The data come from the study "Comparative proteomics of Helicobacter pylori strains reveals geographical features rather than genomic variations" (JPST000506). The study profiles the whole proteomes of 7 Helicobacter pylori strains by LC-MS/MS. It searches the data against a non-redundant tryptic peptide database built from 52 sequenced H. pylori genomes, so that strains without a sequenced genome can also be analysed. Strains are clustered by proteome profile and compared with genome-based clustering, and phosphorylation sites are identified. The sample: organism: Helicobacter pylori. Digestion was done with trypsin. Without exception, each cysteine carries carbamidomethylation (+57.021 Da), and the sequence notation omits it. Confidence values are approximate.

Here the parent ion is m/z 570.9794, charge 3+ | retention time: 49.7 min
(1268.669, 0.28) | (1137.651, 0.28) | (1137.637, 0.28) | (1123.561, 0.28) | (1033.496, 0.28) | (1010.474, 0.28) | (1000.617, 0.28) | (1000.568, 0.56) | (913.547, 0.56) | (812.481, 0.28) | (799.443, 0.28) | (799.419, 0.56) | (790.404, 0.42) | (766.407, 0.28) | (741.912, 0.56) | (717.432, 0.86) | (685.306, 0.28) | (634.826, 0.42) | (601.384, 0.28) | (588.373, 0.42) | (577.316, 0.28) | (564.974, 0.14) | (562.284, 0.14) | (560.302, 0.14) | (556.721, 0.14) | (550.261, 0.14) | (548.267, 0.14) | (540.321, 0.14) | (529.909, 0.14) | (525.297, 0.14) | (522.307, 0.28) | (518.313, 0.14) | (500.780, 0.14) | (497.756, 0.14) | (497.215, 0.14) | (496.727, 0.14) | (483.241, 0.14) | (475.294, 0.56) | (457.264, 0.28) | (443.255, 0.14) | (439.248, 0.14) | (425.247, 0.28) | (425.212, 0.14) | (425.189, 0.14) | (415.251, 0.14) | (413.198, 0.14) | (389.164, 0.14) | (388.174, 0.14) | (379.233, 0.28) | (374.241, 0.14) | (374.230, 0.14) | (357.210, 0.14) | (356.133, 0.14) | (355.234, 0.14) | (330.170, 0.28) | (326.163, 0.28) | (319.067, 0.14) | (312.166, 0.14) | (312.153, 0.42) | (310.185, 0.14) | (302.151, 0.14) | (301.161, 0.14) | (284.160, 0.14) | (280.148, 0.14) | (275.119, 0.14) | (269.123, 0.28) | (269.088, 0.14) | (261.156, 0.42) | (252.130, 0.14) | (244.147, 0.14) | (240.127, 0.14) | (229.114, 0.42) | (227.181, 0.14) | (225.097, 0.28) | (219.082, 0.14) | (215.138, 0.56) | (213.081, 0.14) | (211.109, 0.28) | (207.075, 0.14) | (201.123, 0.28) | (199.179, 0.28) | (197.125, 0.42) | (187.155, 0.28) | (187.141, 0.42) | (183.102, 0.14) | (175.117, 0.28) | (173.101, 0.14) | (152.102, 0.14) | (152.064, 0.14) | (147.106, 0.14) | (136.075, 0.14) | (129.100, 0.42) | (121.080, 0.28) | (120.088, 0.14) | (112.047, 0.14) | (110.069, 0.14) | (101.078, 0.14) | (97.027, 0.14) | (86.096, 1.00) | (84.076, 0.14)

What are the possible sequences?
LDTIMHSPVEITINK
How sure: 99%

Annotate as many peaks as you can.
y2 (261.156), y3 (374.241), y4 (475.294), y5 (588.373), y8 (913.547), y8^2 (457.264), y9 (1000.568), y9^2 (500.780), y10 (1137.637), y11 (1268.669), y11^2 (634.826), y13^2 (741.912), y14^2 (799.419), b2 (229.114), b3 (330.170), b4 (443.255), b9^2 (497.756), b10 (1123.561), b10^2 (562.284), y3-NH3 (357.210), y7-NH3 (799.443), y10-H2O^2 (560.302), y14-H2O^2 (790.404), b2-H2O (211.109), b3-H2O (312.153), b4-H2O (425.247), a2 (201.123), precursor-H2O^3 (564.974), int(TI) (215.138), int(HS) (225.097), int(SPV) (284.160), int(TIMH) (483.241), Imm-L/I (86.096), Imm-H (110.069)